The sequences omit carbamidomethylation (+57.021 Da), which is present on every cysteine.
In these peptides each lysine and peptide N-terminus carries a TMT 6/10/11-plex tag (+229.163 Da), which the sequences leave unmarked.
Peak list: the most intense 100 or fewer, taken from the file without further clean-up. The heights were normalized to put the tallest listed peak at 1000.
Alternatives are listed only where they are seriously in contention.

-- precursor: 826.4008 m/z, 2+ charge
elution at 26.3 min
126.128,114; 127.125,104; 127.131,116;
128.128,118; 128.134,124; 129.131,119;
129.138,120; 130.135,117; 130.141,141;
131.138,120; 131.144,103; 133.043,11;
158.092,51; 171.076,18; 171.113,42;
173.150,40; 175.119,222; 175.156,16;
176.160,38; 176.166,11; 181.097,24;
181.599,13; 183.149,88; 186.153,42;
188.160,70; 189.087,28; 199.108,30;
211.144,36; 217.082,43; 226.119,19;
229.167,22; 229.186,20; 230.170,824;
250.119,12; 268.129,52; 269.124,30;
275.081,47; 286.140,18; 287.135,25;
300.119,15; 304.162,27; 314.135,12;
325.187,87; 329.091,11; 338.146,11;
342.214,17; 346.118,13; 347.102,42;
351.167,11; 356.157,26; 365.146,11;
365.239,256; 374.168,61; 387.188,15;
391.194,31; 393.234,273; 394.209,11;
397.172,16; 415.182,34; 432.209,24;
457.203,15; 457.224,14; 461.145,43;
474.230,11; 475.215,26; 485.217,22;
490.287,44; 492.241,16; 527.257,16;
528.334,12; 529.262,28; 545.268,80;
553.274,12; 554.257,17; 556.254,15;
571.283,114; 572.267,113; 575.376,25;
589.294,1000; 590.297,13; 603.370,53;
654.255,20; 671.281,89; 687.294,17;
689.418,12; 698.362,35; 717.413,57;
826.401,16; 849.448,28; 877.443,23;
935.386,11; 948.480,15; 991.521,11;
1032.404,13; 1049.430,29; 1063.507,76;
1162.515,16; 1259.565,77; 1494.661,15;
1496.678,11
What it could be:
  YPLNCADPTSER | 0.99
Elemental formula: C67[13C]4H111N18[15N]O24S | Error: -0.3 ppm | Cleavages seen: 11 of 11 | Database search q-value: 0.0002 | Protein match: Tyrosine-protein phosphatase non-receptor type 11 (Ptpn11, P41499) | Observed mass: 1650.787 Da
Ions assigned: 589.294 y5, 230.170 cleaved tag, 393.234 b1, 365.239 a1, 175.119 y1, 130.141 tag reporter, 128.134 tag reporter, 129.138 tag reporter, 131.138 tag reporter, 129.131 tag reporter, 128.128 tag reporter, 130.135 tag reporter, 127.131 tag reporter, 126.128 tag reporter, 571.283 y5-H2O, 572.267 y5-NH3, 127.125 tag reporter, 131.144 tag reporter, 671.281 internal PLNCAD, 183.149 internal PL-CO, 325.187 internal PLN, 1259.565 y11, 1063.507 b7, 374.168 y3-NH3, 717.413 b4, 603.370 b3, 268.129 internal PTS-H2O, 158.092 y1-NH3, 275.081 internal NC, 490.287 b2, 461.145 internal NCAD, 217.082 internal SE, 171.113 internal PT-CO, 347.102 internal CAD, 211.144 internal PL, 415.182 internal PTSE, 391.194 y3, 199.108 internal PT, 1049.430 y9, 849.448 a5, 189.087 internal TS, 304.162 y2, 475.215 y4-NH3, 575.376 a3, 287.135 y2-NH3, 181.097 internal PT-H2O, 877.443 b5, 485.217 internal PLNC, 286.140 internal PTS, 171.076 internal TS-H2O, 687.294 y6-NH3, 826.401 precursor 2+, 492.241 y4, 1162.515 y10, 556.254 internal PLNCA, 948.480 b6, 590.297 y5 isotope, 1032.404 y9-NH3, 346.118 internal NCA, 689.418 a4, 314.135 internal DPT, 133.043 immonium C(cam), 935.386 y8, 474.230 y4-H2O

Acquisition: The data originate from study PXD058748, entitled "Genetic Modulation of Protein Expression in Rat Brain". The sample analysed here came from Rattus norvegicus. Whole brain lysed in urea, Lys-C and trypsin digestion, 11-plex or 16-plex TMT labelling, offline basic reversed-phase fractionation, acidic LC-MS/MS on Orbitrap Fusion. Sample conditions: material: whole brain. Digestion was done with trypsin. Instrument = Orbitrap Fusion; fragmentation = HCD.